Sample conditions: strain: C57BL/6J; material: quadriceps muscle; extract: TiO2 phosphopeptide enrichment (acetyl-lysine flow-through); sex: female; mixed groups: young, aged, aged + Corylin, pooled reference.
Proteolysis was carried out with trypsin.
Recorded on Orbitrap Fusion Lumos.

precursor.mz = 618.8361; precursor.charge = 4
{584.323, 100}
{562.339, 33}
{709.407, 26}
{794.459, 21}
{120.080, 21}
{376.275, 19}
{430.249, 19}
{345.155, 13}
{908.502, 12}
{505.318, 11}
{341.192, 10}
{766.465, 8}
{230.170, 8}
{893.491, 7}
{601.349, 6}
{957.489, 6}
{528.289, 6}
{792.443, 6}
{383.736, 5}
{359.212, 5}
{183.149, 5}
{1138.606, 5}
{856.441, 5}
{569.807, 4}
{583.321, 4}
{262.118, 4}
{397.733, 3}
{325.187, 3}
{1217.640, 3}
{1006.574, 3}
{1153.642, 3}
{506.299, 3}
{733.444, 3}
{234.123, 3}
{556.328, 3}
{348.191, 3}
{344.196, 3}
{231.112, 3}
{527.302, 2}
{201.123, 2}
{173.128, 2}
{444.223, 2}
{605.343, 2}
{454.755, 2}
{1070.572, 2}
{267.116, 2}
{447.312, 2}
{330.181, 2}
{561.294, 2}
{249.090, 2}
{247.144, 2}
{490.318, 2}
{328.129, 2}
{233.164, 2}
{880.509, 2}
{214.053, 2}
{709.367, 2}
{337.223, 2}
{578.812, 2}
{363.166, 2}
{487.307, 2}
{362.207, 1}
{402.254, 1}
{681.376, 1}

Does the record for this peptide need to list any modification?
Yes, the peptide is modified: a TMT 6/10/11-plex tag on the N-terminus, oxidation on M14 and a TMT 6/10/11-plex tag on K18.

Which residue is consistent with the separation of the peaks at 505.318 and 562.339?
The gap equals 57.021 and corresponds to glycine (G), which has a residue mass of 57.021.

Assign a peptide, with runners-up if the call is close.
[+229.1629]-EAPGPINFTVFLTM[+15.9949]FGEK[+229.1629]
P(correct): 0.99

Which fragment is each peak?
ion	m/z
b4	584.323
y3	562.339
y4	709.407
b6	794.459
imm. F	120.080
y1	376.275
b2	430.249
internal-NFT-18	345.155
b7	908.502
y2	505.318
a6	766.465
cleaved tag	230.170
y6-64	893.491
y6	957.489
y5-64	792.443
b1	359.212
b9-18	1138.606
y5	856.441
internal-NF	262.118
internal-PIN	325.187
y8	1217.640
y7-64	1006.574
y8-64	1153.642
internal-NF-28	234.123
a4	556.328
internal-FTV	348.191
internal-FLT-18	344.196
b3	527.302
internal-TV	201.123
internal-TV-28	173.128
y7	1070.572
internal-FTV-18	330.181
internal-TM[+15.9949]	249.090
internal-VF	247.144
a7	880.509
internal-NFT	363.166
y2-18	487.307
internal-FLT	362.207
a2	402.254
b5	681.376

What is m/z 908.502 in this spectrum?
At m/z 908.502 the ion is b7, which denotes the first 7 residues (EAPGPIN), charge 1+.